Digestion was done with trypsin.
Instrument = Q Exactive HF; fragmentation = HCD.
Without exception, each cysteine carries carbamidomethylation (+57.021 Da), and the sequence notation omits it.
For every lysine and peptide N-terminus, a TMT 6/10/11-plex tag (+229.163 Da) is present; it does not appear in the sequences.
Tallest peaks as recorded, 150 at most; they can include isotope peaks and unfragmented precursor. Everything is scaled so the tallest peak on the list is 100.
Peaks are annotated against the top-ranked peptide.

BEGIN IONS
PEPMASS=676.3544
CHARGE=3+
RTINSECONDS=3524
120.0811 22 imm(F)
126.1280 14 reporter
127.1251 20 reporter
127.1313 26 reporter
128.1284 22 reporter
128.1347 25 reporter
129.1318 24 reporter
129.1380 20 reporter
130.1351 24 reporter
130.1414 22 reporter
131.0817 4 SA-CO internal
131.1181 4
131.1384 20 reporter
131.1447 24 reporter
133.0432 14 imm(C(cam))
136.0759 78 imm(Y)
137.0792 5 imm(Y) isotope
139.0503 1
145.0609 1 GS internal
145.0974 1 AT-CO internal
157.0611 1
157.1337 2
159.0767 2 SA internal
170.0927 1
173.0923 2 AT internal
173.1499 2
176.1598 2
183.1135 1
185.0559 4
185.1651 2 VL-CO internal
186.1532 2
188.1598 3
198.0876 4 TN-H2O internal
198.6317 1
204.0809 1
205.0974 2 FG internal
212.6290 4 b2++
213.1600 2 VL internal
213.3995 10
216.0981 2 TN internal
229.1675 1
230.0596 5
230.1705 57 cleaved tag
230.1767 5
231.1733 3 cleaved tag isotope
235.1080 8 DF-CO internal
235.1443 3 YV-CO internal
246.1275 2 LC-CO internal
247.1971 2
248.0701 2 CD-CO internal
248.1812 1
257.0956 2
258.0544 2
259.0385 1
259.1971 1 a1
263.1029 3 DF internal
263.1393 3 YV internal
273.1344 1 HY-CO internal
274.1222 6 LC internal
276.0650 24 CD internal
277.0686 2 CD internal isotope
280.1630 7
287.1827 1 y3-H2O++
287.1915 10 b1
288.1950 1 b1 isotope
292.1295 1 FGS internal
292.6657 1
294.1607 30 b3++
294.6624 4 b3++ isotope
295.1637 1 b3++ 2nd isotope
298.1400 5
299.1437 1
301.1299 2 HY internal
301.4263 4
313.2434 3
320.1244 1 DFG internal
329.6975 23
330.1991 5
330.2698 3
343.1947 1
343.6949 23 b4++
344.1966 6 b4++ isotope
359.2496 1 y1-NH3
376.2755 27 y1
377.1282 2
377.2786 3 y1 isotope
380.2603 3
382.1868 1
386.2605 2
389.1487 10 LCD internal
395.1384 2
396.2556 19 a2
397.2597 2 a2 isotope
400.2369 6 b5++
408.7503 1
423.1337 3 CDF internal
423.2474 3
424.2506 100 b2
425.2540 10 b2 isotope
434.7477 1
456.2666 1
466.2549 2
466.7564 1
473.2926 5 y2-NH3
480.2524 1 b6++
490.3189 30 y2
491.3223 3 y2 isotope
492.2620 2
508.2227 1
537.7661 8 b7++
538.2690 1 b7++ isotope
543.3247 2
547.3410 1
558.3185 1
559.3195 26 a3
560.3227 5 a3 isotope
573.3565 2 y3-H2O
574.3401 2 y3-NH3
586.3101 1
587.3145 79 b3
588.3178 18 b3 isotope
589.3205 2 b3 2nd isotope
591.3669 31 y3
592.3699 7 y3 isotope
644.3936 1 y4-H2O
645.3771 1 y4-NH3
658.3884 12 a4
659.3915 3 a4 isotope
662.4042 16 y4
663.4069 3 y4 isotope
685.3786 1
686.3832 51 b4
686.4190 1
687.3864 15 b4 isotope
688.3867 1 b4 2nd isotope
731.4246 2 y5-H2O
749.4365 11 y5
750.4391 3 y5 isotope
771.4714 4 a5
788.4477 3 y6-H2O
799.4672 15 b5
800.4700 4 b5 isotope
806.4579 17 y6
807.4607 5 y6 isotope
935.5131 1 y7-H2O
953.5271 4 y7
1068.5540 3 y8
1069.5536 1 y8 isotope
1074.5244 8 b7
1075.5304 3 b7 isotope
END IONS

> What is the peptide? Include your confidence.
- GHYVLCDFGSATNK (prob. 99%)

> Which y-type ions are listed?
y1, y2, y3, y4, y5, y6, y7 and y8.

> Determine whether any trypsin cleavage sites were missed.
Missed sites: 0.

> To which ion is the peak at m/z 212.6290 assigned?
m/z 212.6290 corresponds to b2++, i.e. the first 2 residues (GH), charge 2+.